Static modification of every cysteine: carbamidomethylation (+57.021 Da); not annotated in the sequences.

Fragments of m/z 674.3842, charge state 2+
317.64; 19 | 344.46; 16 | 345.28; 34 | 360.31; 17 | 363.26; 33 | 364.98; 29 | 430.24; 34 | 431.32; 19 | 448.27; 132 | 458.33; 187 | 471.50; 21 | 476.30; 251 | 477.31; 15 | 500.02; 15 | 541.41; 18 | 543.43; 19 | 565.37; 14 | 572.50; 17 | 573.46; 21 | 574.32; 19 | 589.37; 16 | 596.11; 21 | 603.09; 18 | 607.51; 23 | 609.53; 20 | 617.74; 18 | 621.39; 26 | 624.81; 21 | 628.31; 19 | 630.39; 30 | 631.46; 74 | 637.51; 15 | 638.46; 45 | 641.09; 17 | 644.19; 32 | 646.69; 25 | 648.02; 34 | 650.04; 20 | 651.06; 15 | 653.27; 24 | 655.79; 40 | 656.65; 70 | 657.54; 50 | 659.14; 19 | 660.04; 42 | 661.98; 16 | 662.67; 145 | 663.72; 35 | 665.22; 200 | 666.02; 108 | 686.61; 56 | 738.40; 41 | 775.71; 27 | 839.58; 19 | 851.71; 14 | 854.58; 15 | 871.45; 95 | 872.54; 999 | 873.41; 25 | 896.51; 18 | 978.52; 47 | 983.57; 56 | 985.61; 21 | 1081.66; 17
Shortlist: {"FGSAIPIPSLPDK[Label:13C(6)]": 0.99}
Calculated mass: 1346.7541 Da; Measured neutral mass: 1346.754 Da
Fragment matches:
| m/z | ion |
|---|---|
| 345.28 | b4-H2O |
| 363.26 | b4 |
| 448.27 | a5 |
| 458.33 | b5-H2O |
| 476.30 | b5 |
| 477.31 | b5 isotope |
| 573.46 | b6 |
| 665.22 | precursor-H2O++ |
| 872.54 | y8 |
| 873.41 | y8 isotope |
| 983.57 | b10 |
| 985.61 | y9 |

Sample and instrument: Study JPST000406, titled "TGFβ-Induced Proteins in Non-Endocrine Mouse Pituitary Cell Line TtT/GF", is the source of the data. organism=Mus musculus. Protease for the digest: trypsin. Measured on LTQ Orbitrap. Low-resolution MS/MS; allow 0.5 m/z on fragment masses.